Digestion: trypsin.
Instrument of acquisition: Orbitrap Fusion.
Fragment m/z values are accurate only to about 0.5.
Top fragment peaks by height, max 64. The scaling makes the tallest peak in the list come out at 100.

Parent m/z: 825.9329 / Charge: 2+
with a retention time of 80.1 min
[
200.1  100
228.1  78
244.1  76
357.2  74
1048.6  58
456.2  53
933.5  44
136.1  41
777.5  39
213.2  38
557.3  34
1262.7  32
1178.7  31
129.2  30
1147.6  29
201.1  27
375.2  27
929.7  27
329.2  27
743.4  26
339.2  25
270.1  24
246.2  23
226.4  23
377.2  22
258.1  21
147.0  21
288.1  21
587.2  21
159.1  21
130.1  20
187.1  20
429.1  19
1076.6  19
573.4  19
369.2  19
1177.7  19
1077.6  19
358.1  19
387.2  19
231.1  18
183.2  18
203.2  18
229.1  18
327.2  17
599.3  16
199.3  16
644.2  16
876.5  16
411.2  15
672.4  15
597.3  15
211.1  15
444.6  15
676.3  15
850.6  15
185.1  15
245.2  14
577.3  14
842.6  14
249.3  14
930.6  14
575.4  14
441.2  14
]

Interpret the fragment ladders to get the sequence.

Precursor m/z 825.9329, charge 2+, neutral mass 1649.851 Da.

Start at 19.018 (water plus a proton) and follow the y series from the C-terminus:
y1 147.0: +128.0 = K/Q
y2 244.1: +97.1 = P
y3 357.2: +113.1 = L/I
y4 456.2: +99.0 = V
y5 557.3: +101.1 = T
y6 672.4: +115.1 = D
y7 743.4: +71.0 = A
y8 842.6: +99.2 = V
y9 929.7: +87.1 = S
y10 1076.6: +146.9 = F
y11 1177.7: +101.1 = T
The last y ion falls 473.2 short of MH+, which corresponds to a gap of unknown composition

The b ladder begins at 1.007 (a proton) and is read from the N-terminus:
b(n) 246.2: +245.2 = maybe M + N; order not shown
b(n) 375.2: +129.0 = E
b(n) 575.4: +200.2 = maybe A + E, or L/I + S, or T + V; order not shown

Between the cleavages of b 375.2 and y 1177.7, by the precursor mass: 99.0 = V

These singly charged ions give only part of the sequence: [245.2]EVTFSVADTVLP(K/Q). Read L as L or I.

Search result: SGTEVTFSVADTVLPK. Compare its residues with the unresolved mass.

Gap 245.2 -> SGT (245.101)
The whole peptide comes to 1649.851 Da, against 1649.851 measured.

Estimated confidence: 0.99
Assigned peaks: y1-H2O 129.2 | y1 147.0 | b3-H2O 228.1 | y2 244.1 | b3 246.2 | y3-H2O 339.2 | y3 357.2 | y3 13C 358.1 | b4 375.2 | y4 456.2 | y5 557.3 | b6 575.4 | y6 672.4 | y7 743.4 | y8 842.6 | y9 929.7 | y9 13C 930.6 | y10 1076.6 | y11 1177.7